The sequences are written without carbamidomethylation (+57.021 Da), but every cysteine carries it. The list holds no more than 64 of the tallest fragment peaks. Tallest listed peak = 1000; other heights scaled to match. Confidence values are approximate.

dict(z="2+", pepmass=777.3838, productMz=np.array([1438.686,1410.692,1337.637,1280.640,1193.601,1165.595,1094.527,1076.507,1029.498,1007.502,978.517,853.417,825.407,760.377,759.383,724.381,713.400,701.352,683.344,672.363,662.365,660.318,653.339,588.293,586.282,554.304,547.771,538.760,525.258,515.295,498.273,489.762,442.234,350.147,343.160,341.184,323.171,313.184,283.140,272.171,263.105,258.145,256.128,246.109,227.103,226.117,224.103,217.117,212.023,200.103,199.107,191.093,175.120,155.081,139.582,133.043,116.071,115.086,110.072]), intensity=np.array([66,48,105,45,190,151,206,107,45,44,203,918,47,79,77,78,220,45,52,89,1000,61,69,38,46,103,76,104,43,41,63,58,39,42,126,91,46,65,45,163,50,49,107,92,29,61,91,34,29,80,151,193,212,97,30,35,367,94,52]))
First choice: AAQRPEAEPGSVSGTP (0.99)
Modifications: none
Elemental formula: C64H104N20O25
Calculated monoisotopic mass: 1552.7481 Da
Mass error: +3.2 ppm
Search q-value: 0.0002
Neutral mass: 1552.753 Da
Peak identities: [(853.417, "b8"), (116.071, "y1"), (1094.527, "b11"), (1193.601, "b12"), (199.107, "y2-H2O"), (343.160, "y4-H2O"), (256.128, "y3-H2O"), (1076.507, "b11-H2O"), (1337.637, "b14"), (538.760, "b11-H2O++"), (155.081, "int(PG)"), (115.086, "a2"), (246.109, "int(SGT)"), (341.184, "int(PGSV)"), (200.103, "int(AQ)"), (724.381, "b7"), (547.771, "b11++"), (653.339, "b6"), (1438.686, "b15"), (660.318, "b14-H2O++"), (683.344, "y8-H2O"), (586.282, "y7-H2O"), (701.352, "y8"), (1280.640, "b13"), (1007.502, "b10"), (442.234, "y5-H2O"), (588.293, "b12-H2O++"), (217.117, "y2"), (227.103, "int(PE)")]

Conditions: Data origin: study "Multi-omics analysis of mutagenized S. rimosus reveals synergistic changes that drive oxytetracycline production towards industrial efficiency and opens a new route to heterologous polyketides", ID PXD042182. Sample source (organism): Streptomyces rimosus subsp. rimosus. Enzyme used for proteolysis: trypsin. Spectrometer: Q Exactive HF. Charge deconvolution was applied to those fragments whose charge was readable.